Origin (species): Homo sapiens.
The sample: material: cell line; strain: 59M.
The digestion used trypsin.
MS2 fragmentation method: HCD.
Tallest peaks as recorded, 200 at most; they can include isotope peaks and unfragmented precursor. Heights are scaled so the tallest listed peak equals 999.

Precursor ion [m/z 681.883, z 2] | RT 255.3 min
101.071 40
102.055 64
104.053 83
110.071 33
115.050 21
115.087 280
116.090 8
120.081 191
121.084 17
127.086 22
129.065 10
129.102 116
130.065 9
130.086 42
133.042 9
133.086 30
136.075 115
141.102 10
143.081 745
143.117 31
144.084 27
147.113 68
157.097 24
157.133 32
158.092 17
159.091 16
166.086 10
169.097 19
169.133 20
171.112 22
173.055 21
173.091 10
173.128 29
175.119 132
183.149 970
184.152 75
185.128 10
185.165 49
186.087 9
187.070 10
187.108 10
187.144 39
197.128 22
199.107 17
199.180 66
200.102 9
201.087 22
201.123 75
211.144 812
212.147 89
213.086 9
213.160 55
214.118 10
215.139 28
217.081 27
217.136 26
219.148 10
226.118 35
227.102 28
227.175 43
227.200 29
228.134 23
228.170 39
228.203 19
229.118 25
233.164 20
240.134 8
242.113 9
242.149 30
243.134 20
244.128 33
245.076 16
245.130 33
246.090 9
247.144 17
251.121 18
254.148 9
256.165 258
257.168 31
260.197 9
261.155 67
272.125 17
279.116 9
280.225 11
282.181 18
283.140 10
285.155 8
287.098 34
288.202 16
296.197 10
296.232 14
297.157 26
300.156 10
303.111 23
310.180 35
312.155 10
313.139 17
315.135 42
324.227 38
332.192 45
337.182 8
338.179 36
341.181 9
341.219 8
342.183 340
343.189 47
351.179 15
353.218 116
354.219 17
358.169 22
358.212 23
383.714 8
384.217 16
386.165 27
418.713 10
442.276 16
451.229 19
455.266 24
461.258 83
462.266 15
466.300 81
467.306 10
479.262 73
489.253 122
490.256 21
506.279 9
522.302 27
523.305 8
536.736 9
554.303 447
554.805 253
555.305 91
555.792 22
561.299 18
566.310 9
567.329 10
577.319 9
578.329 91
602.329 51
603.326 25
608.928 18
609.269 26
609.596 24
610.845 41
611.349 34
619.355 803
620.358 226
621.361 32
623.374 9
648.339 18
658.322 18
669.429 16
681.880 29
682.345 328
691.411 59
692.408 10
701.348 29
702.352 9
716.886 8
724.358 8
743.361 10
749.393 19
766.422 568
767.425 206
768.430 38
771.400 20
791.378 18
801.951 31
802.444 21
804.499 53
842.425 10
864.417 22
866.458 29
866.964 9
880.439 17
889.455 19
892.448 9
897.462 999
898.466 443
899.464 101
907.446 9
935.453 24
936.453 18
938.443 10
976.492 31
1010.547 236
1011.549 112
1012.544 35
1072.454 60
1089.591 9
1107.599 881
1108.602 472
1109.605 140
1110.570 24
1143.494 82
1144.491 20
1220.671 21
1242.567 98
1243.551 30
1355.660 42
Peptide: (+43.01)-VLPIMFPALYR
Assignment confidence: 0.99
Other possibilities: none
Mods: carbamylation on the N-terminus
Chemical formula: C66H103N15O14S
Protein: Serine/threonine-protein phosphatase 2A 56 kDa regulatory subunit delta isoform (PPP2R5D, Q14738)
Stretches of unproven order: A8-L9
Peak identities: y1 = 175.119 | y2 = 338.179 | y4 = 522.302 | y5 = 619.355 | y5++ = 310.180 | y6 = 766.422 | y6++ = 383.714 | y7 = 897.462 | y8 = 1010.547 | y9 = 1107.599 | y9++ = 554.303 | y10 = 1220.671 | y10++ = 610.845 | b1 = 143.081 | b2 = 256.165 | b3 = 353.218 | b4 = 466.300 | y1-NH3 = 158.092 | y5-NH3 = 602.329 | y6-NH3 = 749.393 | y7-NH3 = 880.439 | a1 = 115.087 | a2 = 228.170 | precursor++ = 681.880 | internal-PA-CO = 141.102 | internal-AL-CO = 157.133 | internal-PA = 169.097 | internal-LP-CO = 183.149 | internal-AL = 185.128 | internal-LP = 211.144 | internal-IM-CO = 217.136 | internal-IM = 245.130 | internal-MF-CO = 251.121 | internal-MF = 279.116 | internal-PAL = 282.181 | internal-LPI = 324.227 | internal-PIM = 342.183 | internal-LPIM = 455.266 | internal-PIMF = 489.253 | Imm-M = 104.053 | Imm-F = 120.081 | Imm-Y = 136.075 | a1 isotope = 116.090 | Imm-F isotope = 121.084 | b1 isotope = 144.084 | internal-LP-CO isotope = 184.152 | internal-LP isotope = 212.147 | b2 isotope = 257.168 | internal-PIM isotope = 343.189 | b3 isotope = 354.219 | b4 isotope = 467.306 | internal-PIMF isotope = 490.256 | y4 isotope = 523.305 | y9++ isotope = 554.805 | y9++ 2nd isotope = 555.305 | y10++ isotope = 611.349 | y5 isotope = 620.358 | y5 2nd isotope = 621.361 | y6 isotope = 767.425 | y6 2nd isotope = 768.430 | y7 isotope = 898.466 | y7 2nd isotope = 899.464 | y8 isotope = 1011.549 | y8 2nd isotope = 1012.544 | y9 isotope = 1108.602 | y9 2nd isotope = 1109.605